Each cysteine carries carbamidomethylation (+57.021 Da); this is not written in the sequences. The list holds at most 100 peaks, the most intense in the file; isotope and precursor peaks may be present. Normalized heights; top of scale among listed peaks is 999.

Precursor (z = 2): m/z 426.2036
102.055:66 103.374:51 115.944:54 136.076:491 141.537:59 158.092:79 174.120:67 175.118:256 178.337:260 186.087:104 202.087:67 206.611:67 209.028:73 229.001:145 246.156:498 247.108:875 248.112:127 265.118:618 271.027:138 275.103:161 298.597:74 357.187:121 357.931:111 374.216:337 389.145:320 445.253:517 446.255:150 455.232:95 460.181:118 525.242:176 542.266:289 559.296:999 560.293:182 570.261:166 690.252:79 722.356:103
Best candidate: EYNAQAR, probability 0.99
Molecular formula: C35H54N12O13; Calculated mass: 850.3933 Da; Matched intensity: 65%; Bonds covered: 6 of 6; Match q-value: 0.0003; Source protein: Sigma-54 dependent transcriptional regulator (VC_0665, Q9KU59); Taxon: Vibrio cholerae; Observed mass: 850.393 Da; Order not fixed by the main ion series: none
Explained peaks:
  559.296 y5
  265.118 a2
  445.253 y4
  246.156 y2
  136.076 imm Y
  374.216 y3
  389.145 b3-H2O
  542.266 y5-NH3
  175.118 y1
  275.103 b2-H2O
  446.255 y4 iso1
  357.187 y3-NH3
  460.181 b4-H2O
  186.087 int. NA
  722.356 y6
  158.092 y1-NH3
  102.055 a1

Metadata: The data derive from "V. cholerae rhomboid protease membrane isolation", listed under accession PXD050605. The sample was obtained from Vibrio cholerae O1 biovar El Tor str. N16961. Sample conditions: strain: N16961; material: membrane fraction; fraction: gel band 10. Proteins were subjected to digestion with trypsin. Mass spectrometer: Orbitrap Fusion Lumos.